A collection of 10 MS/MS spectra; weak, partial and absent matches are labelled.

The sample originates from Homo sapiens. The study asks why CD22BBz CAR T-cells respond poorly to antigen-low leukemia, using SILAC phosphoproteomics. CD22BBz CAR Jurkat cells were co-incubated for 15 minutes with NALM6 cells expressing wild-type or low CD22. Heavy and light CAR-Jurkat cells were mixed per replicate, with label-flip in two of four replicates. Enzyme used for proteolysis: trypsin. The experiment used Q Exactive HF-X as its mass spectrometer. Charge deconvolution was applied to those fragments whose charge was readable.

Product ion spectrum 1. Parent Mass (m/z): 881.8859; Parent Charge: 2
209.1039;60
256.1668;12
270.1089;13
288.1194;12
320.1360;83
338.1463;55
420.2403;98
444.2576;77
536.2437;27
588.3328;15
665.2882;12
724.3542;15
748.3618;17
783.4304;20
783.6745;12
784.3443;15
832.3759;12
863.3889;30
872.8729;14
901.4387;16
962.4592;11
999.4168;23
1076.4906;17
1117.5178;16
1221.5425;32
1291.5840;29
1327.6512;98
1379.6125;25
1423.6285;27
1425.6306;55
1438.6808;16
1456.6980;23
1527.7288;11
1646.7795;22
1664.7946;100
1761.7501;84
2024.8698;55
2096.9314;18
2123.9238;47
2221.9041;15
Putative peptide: HAEPLTDTGSET(+79.97)PTAR (confidence 70%); else HAEPLTDTGS(+79.97)ETPTAR (confidence 15%); else HAEPLTDT(+79.97)GSETPTAR (confidence 10%)
Same sequence; the site is what is uncertain.
Annotated peaks under the best match: {"b2": 209.1039, "b3-H2O": 320.1360, "b3": 338.1463, "y4": 444.2576, "y9-H3PO4": 901.4387, "y9": 999.4168, "y11-H3PO4": 1117.5178, "b12-H3PO4": 1221.5425, "y13-H3PO4": 1327.6512, "y13": 1425.6306, "y14-H3PO4": 1456.6980, "y15-H3PO4": 1527.7288}

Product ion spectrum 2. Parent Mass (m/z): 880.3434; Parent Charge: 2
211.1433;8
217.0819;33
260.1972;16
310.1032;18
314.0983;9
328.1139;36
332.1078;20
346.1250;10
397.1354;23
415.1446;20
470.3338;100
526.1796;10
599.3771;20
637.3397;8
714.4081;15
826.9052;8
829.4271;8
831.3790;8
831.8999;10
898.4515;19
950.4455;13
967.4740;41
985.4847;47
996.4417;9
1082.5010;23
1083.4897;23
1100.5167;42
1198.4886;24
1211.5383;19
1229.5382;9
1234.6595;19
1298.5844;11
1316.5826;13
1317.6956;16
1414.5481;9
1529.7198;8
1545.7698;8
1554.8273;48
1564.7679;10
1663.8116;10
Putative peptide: ESESEDSS(+79.97)DDEPLIK (confidence 95%)
Annotated peaks: {"int(PL)": 211.1433, "b2": 217.0819, "y2": 260.1972, "int(SED-H2O)": 314.0983, "b3-H2O": 328.1139, "int(SED)": 332.1078, "b3": 346.1250, "b4-H2O": 415.1446, "y4": 470.3338, "y5": 599.3771, "y6": 714.4081, "y7": 829.4271, "y8-H3PO4": 898.4515, "y9-H3PO4": 985.4847, "y10-H3PO4": 1100.5167, "y10": 1198.4886, "y12-H3PO4": 1316.5826}

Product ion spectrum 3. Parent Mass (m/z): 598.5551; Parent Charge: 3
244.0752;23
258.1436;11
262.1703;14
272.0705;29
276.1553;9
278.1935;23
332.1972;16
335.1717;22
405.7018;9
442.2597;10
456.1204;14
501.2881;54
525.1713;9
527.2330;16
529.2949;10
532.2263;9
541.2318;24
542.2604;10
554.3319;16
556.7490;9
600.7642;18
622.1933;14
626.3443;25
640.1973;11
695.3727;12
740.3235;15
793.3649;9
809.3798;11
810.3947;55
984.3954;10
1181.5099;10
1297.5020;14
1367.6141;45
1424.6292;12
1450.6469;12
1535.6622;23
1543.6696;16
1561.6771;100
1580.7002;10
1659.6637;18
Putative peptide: ETS(+79.97)VSKEDT(+79.97)DHEEK (confidence 40%); else ET(+79.97)SVSKEDT(+79.97)DHEEK (confidence 40%); else ETSVS(+79.97)KEDT(+79.97)DHEEK (confidence 10%)
Same sequence; the site is what is uncertain.
Annotated peaks under the best match: {"y2-H2O": 258.1436, "y2": 276.1553, "y4": 542.2604, "y9-H3PO4++": 556.7490, "y6-H3PO4": 740.3235, "y8-H3PO4": 984.3954, "y10": 1297.5020}

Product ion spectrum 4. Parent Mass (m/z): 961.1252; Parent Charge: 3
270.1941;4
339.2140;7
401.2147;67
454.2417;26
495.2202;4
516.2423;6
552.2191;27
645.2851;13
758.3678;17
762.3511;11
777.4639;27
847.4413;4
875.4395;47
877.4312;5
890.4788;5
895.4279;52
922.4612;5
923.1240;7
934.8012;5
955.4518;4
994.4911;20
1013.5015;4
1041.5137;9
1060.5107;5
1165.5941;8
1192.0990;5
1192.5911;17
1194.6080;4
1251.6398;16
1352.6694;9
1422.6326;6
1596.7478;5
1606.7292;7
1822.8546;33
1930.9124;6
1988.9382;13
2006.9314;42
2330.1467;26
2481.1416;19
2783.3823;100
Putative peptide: RLS(+79.97)DPLLPSPEDETGSLVHLEDPER (confidence 99%)
Annotated peaks: {"b2": 270.1941, "b3-H3PO4": 339.2140, "y3": 401.2147, "b4-H3PO4": 454.2417, "int(HLED)": 495.2202, "y4": 516.2423, "b4": 552.2191, "y5": 645.2851, "y6": 758.3678, "b6": 762.3511, "b7-H3PO4": 777.4639, "a7": 847.4413, "b7": 875.4395, "y7-H2O": 877.4312, "y7": 895.4279, "y17++": 955.4518, "y8": 994.4911, "b19-H3PO4++": 1013.5015, "b9-H2O": 1041.5137, "y19++": 1060.5107, "y21++": 1165.5941, "b22-H3PO4++": 1192.0990, "y10": 1194.6080, "y11": 1251.6398, "y12": 1352.6694, "y14": 1596.7478, "y16": 1822.8546, "y18-H2O": 1988.9382, "y18": 2006.9314, "y21": 2330.1467, "b22": 2481.1416}

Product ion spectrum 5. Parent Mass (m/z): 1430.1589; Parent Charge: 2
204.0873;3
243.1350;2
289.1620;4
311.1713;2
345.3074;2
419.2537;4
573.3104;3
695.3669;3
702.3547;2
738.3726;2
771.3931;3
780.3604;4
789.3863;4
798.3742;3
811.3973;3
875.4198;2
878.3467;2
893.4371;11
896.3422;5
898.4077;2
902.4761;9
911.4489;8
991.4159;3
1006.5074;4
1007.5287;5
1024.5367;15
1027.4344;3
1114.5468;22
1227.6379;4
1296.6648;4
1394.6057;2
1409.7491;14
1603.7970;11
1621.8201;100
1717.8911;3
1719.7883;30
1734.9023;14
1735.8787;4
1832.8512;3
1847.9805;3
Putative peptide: EIS(+79.97)STSQTLLPDLS(+79.97)LPDLSENGLGGR (confidence 40%); else EISS(+79.97)TSQTLLPDLS(+79.97)LPDLSENGLGGR (confidence 25%); else EISSTS(+79.97)QTLLPDLS(+79.97)LPDLSENGLGGR (confidence 15%); else EISST(+79.97)SQTLLPDLS(+79.97)LPDLSENGLGGR (confidence 15%)
Same sequence; the site is what is uncertain.
Annotated peaks under the best match: {"b2": 243.1350, "y3": 289.1620, "y6": 573.3104, "y7": 702.3547, "y8": 789.3863, "y16-H3PO4++": 811.3973, "b8-H2O": 896.3422, "y9": 902.4761, "b9": 1027.4344, "y11": 1114.5468, "y12": 1227.6379, "y13-H3PO4": 1296.6648, "y13": 1394.6057, "y14-H3PO4": 1409.7491, "y16-H3PO4": 1621.8201, "y16": 1719.7883, "y17-H3PO4": 1734.9023, "y17": 1832.8512, "y18-H3PO4": 1847.9805}

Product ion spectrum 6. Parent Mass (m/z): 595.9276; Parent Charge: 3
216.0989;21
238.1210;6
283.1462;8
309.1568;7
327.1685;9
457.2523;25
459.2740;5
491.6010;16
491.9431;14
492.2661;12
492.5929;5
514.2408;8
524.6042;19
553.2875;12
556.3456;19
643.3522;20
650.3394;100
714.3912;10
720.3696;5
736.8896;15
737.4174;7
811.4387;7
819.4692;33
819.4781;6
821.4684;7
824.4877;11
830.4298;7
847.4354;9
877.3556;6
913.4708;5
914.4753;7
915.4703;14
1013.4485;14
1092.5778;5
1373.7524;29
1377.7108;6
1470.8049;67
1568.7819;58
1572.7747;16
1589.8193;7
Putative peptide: RNSSS(+79.97)PVS(+79.97)PASVPGQR (confidence 65%); else RNSS(+79.97)SPVS(+79.97)PASVPGQR (confidence 15%); else RNS(+79.97)SSPVS(+79.97)PASVPGQR (confidence 10%)
Same sequence; the site is what is uncertain.
Annotated peaks under the best match: {"y4": 457.2523, "b5-H3PO4": 514.2408, "y6": 643.3522, "y7": 714.3912, "y8": 811.4387, "b8-H3PO4": 877.3556}

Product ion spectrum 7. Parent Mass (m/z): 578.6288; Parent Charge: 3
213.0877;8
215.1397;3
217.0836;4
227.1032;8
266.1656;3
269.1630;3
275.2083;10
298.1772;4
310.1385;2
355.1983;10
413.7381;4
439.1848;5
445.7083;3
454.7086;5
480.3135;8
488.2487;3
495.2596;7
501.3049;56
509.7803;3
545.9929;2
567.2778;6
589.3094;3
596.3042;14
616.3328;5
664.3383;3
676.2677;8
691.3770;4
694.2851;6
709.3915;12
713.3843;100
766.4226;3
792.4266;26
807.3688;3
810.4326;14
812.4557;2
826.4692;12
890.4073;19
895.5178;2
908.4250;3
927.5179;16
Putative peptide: KS(+79.97)APETLTLPDPEKK (confidence 95%)
Annotated peaks: {"int(PD)": 213.0877, "int(TL)": 215.1397, "int(PE)": 227.1032, "b3-H3PO4": 269.1630, "y2": 275.2083, "int(PDP)": 310.1385, "b7-H3PO4++": 355.1983, "y7++": 413.7381, "int(PDPE)": 439.1848, "b8-H2O++": 445.7083, "b8++": 454.7086, "b5-H3PO4": 495.2596, "y4": 501.3049, "int(PDPEK)": 567.2778, "b6-H3PO4": 596.3042, "y5": 616.3328, "b6-H2O": 676.2677, "b6": 694.2851, "b7-H3PO4": 709.3915, "y6": 713.3843, "b7": 807.3688, "b8-H3PO4": 810.4326, "y7": 826.4692, "b8-H2O": 890.4073, "y8": 927.5179}

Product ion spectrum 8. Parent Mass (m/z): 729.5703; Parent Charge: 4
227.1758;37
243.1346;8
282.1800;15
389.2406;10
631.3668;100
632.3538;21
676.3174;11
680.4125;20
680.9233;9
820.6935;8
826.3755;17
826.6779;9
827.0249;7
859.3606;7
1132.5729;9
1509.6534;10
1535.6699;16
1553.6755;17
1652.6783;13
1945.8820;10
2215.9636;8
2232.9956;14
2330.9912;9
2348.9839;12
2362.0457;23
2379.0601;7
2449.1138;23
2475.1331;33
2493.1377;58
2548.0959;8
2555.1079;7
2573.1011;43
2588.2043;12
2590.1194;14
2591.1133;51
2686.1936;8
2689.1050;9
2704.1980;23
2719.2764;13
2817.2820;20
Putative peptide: ILLEDQS(+79.97)KEKPETS(+79.97)TENHGDDLEK (confidence 35%); else ILLEDQS(+79.97)KEKPETST(+79.97)ENHGDDLEK (confidence 30%); else ILLEDQS(+79.97)KEKPET(+79.97)STENHGDDLEK (confidence 25%)
Same sequence; the site is what is uncertain.
Annotated peaks under the best match: {"b2": 227.1758, "y3": 389.2406, "b11-H3PO4++": 632.3538, "y6": 676.3174, "y14-H3PO4": 1553.6755, "y20-H3PO4": 2348.9839, "y22-H3PO4": 2591.1133, "y22": 2689.1050, "y23-H3PO4": 2704.1980}

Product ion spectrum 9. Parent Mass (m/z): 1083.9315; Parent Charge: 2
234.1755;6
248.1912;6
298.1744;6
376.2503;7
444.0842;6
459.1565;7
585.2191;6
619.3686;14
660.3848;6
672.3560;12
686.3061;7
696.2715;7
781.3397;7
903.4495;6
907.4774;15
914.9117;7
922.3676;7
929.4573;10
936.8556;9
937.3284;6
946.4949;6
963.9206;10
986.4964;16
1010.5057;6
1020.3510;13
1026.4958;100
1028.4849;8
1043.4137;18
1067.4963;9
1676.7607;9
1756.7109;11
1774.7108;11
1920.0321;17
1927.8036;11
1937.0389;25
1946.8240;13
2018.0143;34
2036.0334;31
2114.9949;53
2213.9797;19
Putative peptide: M(+15.99)DT(+79.97)PEDQDLPPC(+57.02)PEDIAK (confidence 60%)
Annotated peaks: {"b3": 444.0842, "int(PEDQD)": 585.2191, "y6": 672.3560, "y8": 929.4573, "y9": 1026.4958, "b9-H3PO4": 1043.4137}

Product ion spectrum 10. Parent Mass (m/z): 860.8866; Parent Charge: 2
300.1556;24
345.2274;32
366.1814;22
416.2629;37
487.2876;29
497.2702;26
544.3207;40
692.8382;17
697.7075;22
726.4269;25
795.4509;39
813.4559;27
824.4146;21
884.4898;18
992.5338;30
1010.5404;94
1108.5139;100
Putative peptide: LGSSGLGS(+79.97)ASS(+79.97)IQAAVR (confidence 60%); else LGSSGLGS(+79.97)AS(+79.97)SIQAAVR (confidence 25%)
Same sequence; the site is what is uncertain.
Annotated peaks under the best match: {"y3": 345.2274, "y4": 416.2629, "b6-H2O": 497.2702, "y5": 544.3207, "y7-H3PO4": 726.4269, "y8-H3PO4": 813.4559, "y7": 824.4146, "y9-H3PO4": 884.4898, "y11-H3PO4": 1108.5139}